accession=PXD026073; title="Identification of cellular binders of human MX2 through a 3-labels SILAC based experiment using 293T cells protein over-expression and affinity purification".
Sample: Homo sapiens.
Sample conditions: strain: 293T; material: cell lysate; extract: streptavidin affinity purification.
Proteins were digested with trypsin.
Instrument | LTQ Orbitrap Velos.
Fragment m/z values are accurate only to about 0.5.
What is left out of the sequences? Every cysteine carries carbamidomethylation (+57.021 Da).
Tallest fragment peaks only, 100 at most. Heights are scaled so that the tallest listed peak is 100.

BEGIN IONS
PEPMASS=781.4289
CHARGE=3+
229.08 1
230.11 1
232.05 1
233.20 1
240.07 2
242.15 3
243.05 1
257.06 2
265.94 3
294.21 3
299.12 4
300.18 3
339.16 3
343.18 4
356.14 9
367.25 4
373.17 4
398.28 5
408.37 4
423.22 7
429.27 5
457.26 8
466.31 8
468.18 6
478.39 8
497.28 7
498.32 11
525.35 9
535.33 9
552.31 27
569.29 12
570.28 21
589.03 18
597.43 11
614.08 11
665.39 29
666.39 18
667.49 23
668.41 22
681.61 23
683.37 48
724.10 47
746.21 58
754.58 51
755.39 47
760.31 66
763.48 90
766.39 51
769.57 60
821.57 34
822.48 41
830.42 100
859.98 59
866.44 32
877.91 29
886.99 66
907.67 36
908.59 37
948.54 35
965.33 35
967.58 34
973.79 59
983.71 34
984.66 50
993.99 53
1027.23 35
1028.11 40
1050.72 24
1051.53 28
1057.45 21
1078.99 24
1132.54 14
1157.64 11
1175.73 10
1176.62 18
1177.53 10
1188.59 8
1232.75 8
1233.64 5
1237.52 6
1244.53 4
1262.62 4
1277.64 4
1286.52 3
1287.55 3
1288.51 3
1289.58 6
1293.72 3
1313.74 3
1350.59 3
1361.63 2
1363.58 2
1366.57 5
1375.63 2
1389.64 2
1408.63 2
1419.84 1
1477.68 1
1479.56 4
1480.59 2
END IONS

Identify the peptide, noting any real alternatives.
GQAVTLLPFFTSLTGGSLEELR[+6.0201]
Probability: 98%

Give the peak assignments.
b3 at 257.06, y2 at 294.21, b4-NH3 at 339.16, b4 at 356.14, y3 at 423.22, a5 at 429.27, b5 at 457.26, y4-NH3 at 535.33, y4 at 552.31, b6 at 570.28, y5 at 665.39, b7 at 683.37, b8-NH3 at 763.48, y15 2+ at 830.42, y8 at 866.44, y16-H2O 2+ at 877.91, y16 2+ at 886.99, y9 at 967.58, y18 2+ at 993.99, b10-NH3 at 1057.45, y20 2+ at 1078.99, b11-H2O at 1157.64, b11 at 1175.73, b12 at 1262.62, b13 at 1375.63

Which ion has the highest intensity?
The m/z 830.42 peak is y15 2+, meaning the last 15 residues (PFFTSLTGGSLEELR), charge 2+.

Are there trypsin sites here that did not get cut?
The peptide contains none.

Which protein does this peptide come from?
DNA-dependent protein kinase catalytic subunit (PRKDC, P78527), residues 1690 to 1711.

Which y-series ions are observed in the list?
y2, y3, y4, y5, y8, y9, y15, y16, y18 and y20.